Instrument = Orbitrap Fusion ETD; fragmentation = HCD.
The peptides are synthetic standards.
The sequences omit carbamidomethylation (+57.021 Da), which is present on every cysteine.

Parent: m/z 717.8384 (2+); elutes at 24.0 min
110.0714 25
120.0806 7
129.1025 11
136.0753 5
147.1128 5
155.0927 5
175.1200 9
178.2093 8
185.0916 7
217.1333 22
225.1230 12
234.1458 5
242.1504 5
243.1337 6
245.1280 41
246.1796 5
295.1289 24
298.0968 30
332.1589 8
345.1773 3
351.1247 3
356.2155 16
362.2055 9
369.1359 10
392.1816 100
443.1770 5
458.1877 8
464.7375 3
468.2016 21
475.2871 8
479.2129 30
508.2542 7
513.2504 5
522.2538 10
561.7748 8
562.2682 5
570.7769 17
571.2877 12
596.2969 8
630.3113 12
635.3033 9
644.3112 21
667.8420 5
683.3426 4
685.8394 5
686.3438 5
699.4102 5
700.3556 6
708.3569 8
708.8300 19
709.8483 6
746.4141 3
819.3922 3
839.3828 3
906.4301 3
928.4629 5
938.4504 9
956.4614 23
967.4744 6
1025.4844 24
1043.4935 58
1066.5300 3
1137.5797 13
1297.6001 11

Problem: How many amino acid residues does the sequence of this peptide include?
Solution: The peptide is 13 residues long.

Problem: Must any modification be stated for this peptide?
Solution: No, nothing to report.

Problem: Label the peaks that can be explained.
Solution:
| m/z | ion |
|---|---|
| 295.1289 | y2 +FE |
| 392.1816 | y3 +P |
| 479.2129 | y4 +S |
| 839.3828 | y8 |
| 967.4744 | y9 +K |
| 1137.5797 | y11 +AV |
| 1297.6001 | y12 +C |
| 298.0968 | b2 +HC |
| 369.1359 | b3 +A |
| 468.2016 | b4 +V |
| 596.2969 | b5 +K |
| 956.4614 | b9 |
| 1043.4935 | b10 +S |
| 522.2538 | b10^2+ |
| 570.7769 | b11^2+ +P |
| 644.3112 | b12^2+ +F |
| 351.1247 | b3-H2O |
| 938.4504 | b9-H2O |
| 1025.4844 | b10-H2O |
| 513.2504 | b10-H2O^2+ |
| 561.7748 | b11-H2O^2+ |
| 562.2682 | b11-NH3^2+ |
| 635.3033 | b12-H2O^2+ |
| 928.4629 | a9 |
| 708.8300 | parent-H2O^2+ |
| 185.0916 | SP internal |
| 217.1333 | PF-CO internal |
| 245.1280 | PF internal |
| 332.1589 | SPF internal |
| 110.0714 | Imm-H |
| 120.0806 | Imm-F |
| 571.2877 | b11^2+ isotope |

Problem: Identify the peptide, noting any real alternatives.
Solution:
  HCAVKSSSVSPFE, probability 99%

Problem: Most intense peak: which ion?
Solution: Ion: y3. m/z: 392.1816. Corresponds to the last 3 residues (PFE), charge 1+.

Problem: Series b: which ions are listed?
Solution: b2, b3, b4, b5, b9, b10, b11 and b12.